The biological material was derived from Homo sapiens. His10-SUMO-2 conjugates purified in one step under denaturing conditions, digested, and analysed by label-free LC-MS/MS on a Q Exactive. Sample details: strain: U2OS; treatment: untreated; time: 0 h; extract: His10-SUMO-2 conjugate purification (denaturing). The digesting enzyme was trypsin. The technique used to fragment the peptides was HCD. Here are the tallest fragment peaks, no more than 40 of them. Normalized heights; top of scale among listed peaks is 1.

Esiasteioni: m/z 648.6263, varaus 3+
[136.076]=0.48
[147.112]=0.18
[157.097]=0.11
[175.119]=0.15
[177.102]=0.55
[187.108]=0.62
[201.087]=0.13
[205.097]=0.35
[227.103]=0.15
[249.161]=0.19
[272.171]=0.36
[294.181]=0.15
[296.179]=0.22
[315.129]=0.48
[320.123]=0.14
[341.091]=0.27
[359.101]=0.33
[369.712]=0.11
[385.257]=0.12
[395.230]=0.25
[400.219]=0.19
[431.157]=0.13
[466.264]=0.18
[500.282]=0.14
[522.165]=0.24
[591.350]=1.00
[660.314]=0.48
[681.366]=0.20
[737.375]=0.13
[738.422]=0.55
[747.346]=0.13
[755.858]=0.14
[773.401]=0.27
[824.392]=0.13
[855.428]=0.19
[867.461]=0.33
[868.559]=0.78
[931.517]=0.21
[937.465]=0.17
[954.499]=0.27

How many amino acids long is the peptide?
Length: 17 residues.

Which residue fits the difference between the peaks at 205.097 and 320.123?
The residue mass of aspartate (D) is 115.027, which matches the gap of 115.026.

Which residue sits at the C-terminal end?
K, that is, lysine.

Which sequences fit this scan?
GFDNPEENSSEFPVTFK (prob. 0.99)

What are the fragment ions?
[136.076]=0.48 ?
[147.112]=0.18 y(1)
[157.097]=0.11 ?
[175.119]=0.15 ?
[177.102]=0.55 a(2)
[187.108]=0.62 ?
[201.087]=0.13 ?
[205.097]=0.35 b(2)
[227.103]=0.15 internal-PE
[249.161]=0.19 ?
[272.171]=0.36 ?
[294.181]=0.15 y(2)
[296.179]=0.22 y(5)++
[315.129]=0.48 ?
[320.123]=0.14 b(3)
[341.091]=0.27 ?
[359.101]=0.33 ?
[369.712]=0.11 y(6)++
[385.257]=0.12 ?
[395.230]=0.25 y(3)
[400.219]=0.19 ?
[431.157]=0.13 ?
[466.264]=0.18 ?
[500.282]=0.14 ?
[522.165]=0.24 ?
[591.350]=1.00 y(5)
[660.314]=0.48 ?
[681.366]=0.20 ?
[737.375]=0.13 ?
[738.422]=0.55 y(6)
[747.346]=0.13 y(13)-NH3++
[755.858]=0.14 y(13)++
[773.401]=0.27 ?
[824.392]=0.13 ?
[855.428]=0.19 ?
[867.461]=0.33 y(7)
[868.559]=0.78 ?
[931.517]=0.21 ?
[937.465]=0.17 y(8)-NH3
[954.499]=0.27 y(8)

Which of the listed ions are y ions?
y1, y2, y3, y5, y6, y7, y8 and y13.

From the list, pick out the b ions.
b2 and b3.

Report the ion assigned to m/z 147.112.
The ion y(1) accounts for m/z 147.112: the last residue (K), charge 1+.